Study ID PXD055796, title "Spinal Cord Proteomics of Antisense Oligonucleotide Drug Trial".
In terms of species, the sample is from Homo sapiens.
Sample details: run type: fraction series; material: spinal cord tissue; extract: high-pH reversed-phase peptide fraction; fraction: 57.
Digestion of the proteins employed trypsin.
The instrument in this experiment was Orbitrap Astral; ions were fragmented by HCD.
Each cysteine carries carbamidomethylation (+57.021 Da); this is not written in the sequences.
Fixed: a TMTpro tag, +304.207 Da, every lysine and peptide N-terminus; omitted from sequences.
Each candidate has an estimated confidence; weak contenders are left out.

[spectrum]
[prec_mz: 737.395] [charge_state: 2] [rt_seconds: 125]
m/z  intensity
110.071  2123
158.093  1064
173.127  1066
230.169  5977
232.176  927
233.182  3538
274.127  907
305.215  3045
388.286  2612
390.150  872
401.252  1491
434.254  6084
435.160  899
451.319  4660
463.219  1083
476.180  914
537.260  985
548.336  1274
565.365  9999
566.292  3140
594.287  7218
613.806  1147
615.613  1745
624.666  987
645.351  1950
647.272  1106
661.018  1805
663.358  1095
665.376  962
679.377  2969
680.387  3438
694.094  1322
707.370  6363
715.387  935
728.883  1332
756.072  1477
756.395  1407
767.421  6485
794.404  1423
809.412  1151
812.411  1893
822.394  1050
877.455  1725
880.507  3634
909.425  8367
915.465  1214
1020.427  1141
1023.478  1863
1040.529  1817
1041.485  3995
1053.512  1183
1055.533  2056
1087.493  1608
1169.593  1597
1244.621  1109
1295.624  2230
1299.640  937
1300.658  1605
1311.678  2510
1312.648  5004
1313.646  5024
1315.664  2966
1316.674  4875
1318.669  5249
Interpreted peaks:
  451.32 y1
  565.37 y2
  680.39 y3
  767.42 y4
  880.51 y5
  1040.53 y6
  434.25 b1
  594.29 b2
  707.37 b3
  794.40 b4
  909.43 b5
  1023.48 b6
  548.34 y2-17
  663.36 y3-17
  566.29 a2
  679.38 a3
  728.88 parent-17^2+
  476.18 int CISD
  305.22 intact tag
Peptide candidates:
1) ECISDNK: 99%
Mods: only the fixed ones | Monoisotopic mass: 1472.7790 Da | Backbone bonds with an ion: 6 of 6 | Protein match: Microtubule-actin cross-linking factor 1, isoforms 6/7 (MACF1, O94854)